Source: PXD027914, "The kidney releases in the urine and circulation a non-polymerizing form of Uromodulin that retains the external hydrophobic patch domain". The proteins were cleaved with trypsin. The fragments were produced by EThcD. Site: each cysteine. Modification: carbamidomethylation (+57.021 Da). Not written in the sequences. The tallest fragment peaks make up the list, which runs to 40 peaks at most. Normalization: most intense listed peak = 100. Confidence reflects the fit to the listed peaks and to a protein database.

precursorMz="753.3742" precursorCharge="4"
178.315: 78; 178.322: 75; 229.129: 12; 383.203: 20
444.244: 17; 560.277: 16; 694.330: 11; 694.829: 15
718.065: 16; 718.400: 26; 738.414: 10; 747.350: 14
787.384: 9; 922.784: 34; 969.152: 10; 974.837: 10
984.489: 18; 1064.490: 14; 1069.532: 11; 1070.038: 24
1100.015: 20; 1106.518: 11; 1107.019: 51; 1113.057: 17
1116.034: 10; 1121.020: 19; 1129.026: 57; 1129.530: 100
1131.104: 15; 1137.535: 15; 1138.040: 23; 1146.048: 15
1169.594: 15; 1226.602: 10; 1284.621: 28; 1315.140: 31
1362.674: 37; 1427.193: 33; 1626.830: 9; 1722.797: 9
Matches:
- IDHLLETGANDVMVVKPCAGSLDDRER, probability 0.90
Elemental formula: C125H208N38O44S2
Error: +1.0 ppm
Matched intensity: 38%
Bond coverage: 10 of 26
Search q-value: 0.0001
Precursor neutral mass: 3009.468 Da
Order not fixed by the main ion series: I1-D2, L4-E6, T7-V15, K16-G20
Identified fragments:
444.244 z3
787.384 z6
694.330 z12²⁺
1137.535 z21²⁺
1315.140 z24²⁺
922.784 z25³⁺
383.203 c3
738.414 c6
1069.532 c20²⁺
1113.057 c21²⁺
1169.594 c22²⁺
1284.621 c24²⁺
1362.674 c25²⁺
1427.193 c26²⁺
560.277 z4+H
694.829 z12²⁺ iso1
1070.038 c20²⁺ iso1
1138.040 z21²⁺ iso1